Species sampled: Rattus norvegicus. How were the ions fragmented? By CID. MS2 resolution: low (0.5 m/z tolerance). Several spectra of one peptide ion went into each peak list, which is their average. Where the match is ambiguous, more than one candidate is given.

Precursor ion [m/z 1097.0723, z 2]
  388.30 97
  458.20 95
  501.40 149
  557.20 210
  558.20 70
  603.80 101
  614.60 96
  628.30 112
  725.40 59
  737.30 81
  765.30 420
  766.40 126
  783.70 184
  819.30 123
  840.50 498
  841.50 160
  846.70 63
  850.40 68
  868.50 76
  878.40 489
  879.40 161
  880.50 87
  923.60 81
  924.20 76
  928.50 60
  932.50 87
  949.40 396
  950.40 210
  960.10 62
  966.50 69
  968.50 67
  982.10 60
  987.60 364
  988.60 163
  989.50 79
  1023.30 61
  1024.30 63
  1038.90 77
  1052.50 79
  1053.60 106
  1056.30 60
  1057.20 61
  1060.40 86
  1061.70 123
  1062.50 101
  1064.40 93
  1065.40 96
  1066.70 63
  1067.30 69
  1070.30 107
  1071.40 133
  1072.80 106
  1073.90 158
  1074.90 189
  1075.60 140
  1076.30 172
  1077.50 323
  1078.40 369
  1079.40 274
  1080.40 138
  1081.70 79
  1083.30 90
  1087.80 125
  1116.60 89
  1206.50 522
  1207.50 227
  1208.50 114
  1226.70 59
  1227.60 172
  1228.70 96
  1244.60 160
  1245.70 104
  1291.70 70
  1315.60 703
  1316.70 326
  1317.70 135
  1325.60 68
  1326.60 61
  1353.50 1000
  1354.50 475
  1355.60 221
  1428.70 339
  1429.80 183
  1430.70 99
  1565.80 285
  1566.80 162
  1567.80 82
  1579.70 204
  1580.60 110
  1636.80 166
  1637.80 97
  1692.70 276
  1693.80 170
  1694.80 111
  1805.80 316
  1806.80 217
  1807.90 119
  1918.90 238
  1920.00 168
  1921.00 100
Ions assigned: {"388.30": "y_3 +IQK", "501.40": "y_4 +I", "840.50": "y_7 +PEI", "987.60": "y_8 +F", "1116.60": "y_9 +E", "1244.60": "y_10 +Q", "1315.60": "y_11 +A", "1428.70": "y_12 +L", "1565.80": "y_13 +H", "1636.80": "y_14 +A", "868.50": "y_15++ +V", "982.10": "y_17++ +VQ", "458.20": "b_4", "557.20": "b_5 +V", "628.30": "b_6 +A", "765.30": "b_7 +H", "878.40": "b_8 +L", "949.40": "b_9 +A", "1077.50": "b_10 +Q", "1206.50": "b_11 +E", "603.80": "b_11++", "1353.50": "b_12 +F", "1579.70": "b_14 +PE", "1692.70": "b_15 +I", "1805.80": "b_16 +I", "1918.90": "b_17 +I", "960.10": "b_17++", "725.40": "y_6-H2O", "1226.70": "y_10-H2O", "1227.60": "y_10-NH3", "1060.40": "b_10-NH3", "737.30": "a_7", "850.40": "a_8", "1325.60": "a_12", "558.20": "b_5 isotope", "766.40": "b_7 isotope", "841.50": "y_7 isotope", "879.40": "b_8 isotope", "950.40": "b_9 isotope", "988.60": "y_8 isotope", "1207.50": "b_11 isotope", "1228.70": "y_10-NH3 isotope", "1245.70": "y_10 isotope", "1316.70": "y_11 isotope", "1354.50": "b_12 isotope", "1429.80": "y_12 isotope", "1566.80": "y_13 isotope", "1580.60": "b_14 isotope", "1637.80": "y_14 isotope", "1693.80": "b_15 isotope", "1806.80": "b_16 isotope", "1920.00": "b_17 isotope"}
Peptide call: C[Pyro-carbamidomethyl]SVQVAHLAQEFPEIIIQK
Estimated confidence: almost certain
Close rivals: nothing close
Modifications: cyclised carbamidomethylation on C1 | Bonds covered: 14 of 18 | From protein: Platelet endothelial cell adhesion molecule (Pecam1, Q3SWT0) | Protein positions: 245-263 | Taxon: Rattus norvegicus